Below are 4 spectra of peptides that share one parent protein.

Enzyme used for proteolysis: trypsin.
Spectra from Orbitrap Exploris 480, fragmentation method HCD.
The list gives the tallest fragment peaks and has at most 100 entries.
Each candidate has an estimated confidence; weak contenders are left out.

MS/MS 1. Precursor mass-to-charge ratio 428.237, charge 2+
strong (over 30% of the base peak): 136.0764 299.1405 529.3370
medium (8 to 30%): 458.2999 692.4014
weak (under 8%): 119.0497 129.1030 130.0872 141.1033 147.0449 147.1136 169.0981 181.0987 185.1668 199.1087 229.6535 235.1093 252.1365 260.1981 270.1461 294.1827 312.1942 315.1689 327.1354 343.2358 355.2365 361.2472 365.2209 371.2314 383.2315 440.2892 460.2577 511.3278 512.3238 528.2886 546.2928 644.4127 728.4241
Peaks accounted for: {"y1": 147.1136, "y2": 260.1981, "y3": 361.2472, "y4": 458.2999, "y4^2": 229.6535, "y5": 529.3370, "y6": 692.4014, "b2": 327.1354, "y1-H2O": 129.1030, "y1-NH3": 130.0872, "y3-H2O": 343.2358, "y4-H2O": 440.2892, "y5-H2O": 511.3278, "a2": 299.1405, "int AP-CO": 141.1033, "int AP": 169.0981, "int PT-H2O": 181.0987, "int PT": 199.1087, "int YA": 235.1093, "int APT-H2O": 252.1365, "int APT": 270.1461, "int PTL-H2O": 294.1827, "int PTL": 312.1942, "int APTL": 383.2315, "immonium Y": 136.0764}
Proposed sequence: YYAPTLK (99%)

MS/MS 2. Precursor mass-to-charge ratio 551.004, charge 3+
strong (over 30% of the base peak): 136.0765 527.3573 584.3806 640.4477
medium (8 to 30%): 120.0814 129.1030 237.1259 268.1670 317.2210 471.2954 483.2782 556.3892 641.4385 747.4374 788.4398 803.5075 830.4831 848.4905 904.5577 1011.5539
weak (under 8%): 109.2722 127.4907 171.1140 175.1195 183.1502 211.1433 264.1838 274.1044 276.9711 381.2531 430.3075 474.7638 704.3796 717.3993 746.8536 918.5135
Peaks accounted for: {"y3": 317.2210, "y4": 430.3075, "y5": 527.3573, "y5^2": 264.1838, "y6": 640.4477, "y7": 803.5075, "y8": 904.5577, "b5": 471.2954, "b6": 584.3806, "b7": 747.4374, "b8": 848.4905, "b9": 1011.5539, "y1-H2O": 129.1030, "b8-H2O": 830.4831, "a6": 556.3892, "int GI": 171.1140, "int LP-CO": 183.1502, "int LP": 211.1433, "int PLG": 268.1670, "int LPLG": 381.2531, "immonium Y": 136.0765}
Proposed sequence: KLTAGIYTYLPLGLK (99%)

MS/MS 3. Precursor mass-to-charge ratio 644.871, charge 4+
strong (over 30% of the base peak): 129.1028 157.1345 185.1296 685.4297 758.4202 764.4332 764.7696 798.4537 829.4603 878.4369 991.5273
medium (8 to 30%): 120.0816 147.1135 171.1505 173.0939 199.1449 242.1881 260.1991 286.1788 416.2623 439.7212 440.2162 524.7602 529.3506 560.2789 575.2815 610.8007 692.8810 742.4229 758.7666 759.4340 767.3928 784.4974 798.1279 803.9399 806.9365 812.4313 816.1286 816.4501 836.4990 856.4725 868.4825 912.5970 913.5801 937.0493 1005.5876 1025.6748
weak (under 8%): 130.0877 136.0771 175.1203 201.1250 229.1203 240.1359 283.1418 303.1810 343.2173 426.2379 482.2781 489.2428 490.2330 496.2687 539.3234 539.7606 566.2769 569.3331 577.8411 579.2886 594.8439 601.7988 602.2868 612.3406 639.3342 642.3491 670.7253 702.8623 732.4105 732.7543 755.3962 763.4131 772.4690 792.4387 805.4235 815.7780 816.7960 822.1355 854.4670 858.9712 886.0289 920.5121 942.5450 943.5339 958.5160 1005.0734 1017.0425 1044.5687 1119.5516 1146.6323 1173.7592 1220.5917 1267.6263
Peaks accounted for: {"y1": 147.1135, "y2": 260.1991, "y7": 685.4297, "y7^2": 343.2173, "y8": 784.4974, "y9": 912.5970, "y10": 1025.6748, "y16^2": 836.4990, "y17^2": 886.0289, "y19^2": 1005.0734, "y22^3": 764.4332, "y23^3": 798.1279, "b2": 185.1296, "b3": 286.1788, "b14^2": 702.8623, "y1-H2O": 129.1028, "y1-NH3": 130.0877, "y2-H2O": 242.1881, "b15-H2O^2": 767.3928, "a2": 157.1345, "int PAA": 240.1359, "int PGQ": 283.1418, "int PAASV": 426.2379, "int PAASVI": 539.3234, "immonium F": 120.0816, "y22^3 M+1": 764.7696}
Proposed sequence: IATPGQHTVEEVAAFLKVPAASVIK (99%)
Probably mixed in: AAAEHVALDLLANDLLQR (3+, m/z 645.02): y1 175.1203, y2 303.1810, y3 416.2623, y4 529.3506, b6 579.2886, y6 758.4202, b8 763.4131, y7 829.4603, b9 878.4369, y8 942.5450, b10 991.5273

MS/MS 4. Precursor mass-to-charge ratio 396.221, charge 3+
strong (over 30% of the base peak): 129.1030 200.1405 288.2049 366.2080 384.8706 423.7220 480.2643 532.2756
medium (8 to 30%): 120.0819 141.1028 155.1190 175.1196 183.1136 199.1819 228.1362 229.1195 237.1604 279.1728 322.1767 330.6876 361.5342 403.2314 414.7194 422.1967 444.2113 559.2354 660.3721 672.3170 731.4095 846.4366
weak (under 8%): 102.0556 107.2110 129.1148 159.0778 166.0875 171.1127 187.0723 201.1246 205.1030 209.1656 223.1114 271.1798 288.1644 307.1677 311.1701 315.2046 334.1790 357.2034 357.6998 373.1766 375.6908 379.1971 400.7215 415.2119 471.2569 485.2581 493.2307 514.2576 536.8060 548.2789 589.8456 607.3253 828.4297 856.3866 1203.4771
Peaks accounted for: {"y1": 175.1196, "y2": 288.2049, "y3": 403.2314, "y4": 532.2756, "y5": 660.3721, "y5^2": 330.6876, "y6": 731.4095, "y6^2": 366.2080, "y7": 846.4366, "y7^2": 423.7220, "y8^2": 480.2643, "y9^2": 536.8060, "b2": 228.1362, "y2-NH3": 271.1798, "y5-NH3^2": 322.1767, "y6-H2O^2": 357.2034, "y7-H2O": 828.4297, "y7-H2O^2": 414.7194, "y7-NH3^2": 415.2119, "y8-H2O^2": 471.2569, "a2": 200.1405, "int DA-CO": 159.0778, "int DA": 187.0723, "int LD-CO": 201.1246, "int LD": 229.1195, "int KED": 373.1766, "int DAKE": 444.2113, "immonium E": 102.0556, "immonium R": 129.1148}
Proposed sequence: NLLDAKEDLR (99%)

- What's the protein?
  Proline--tRNA ligase (proS, A0A4P6HQB2, Solidesulfovibrio carbinolicus).

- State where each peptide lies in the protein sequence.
  YYAPTLK (6-12), KLTAGIYTYLPLGLK (34-48), IATPGQHTVEEVAAFLKVPAASVIK (255-279), NLLDAKEDLR (307-316).

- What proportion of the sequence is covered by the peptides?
  57 of 575 residues; coverage 10%.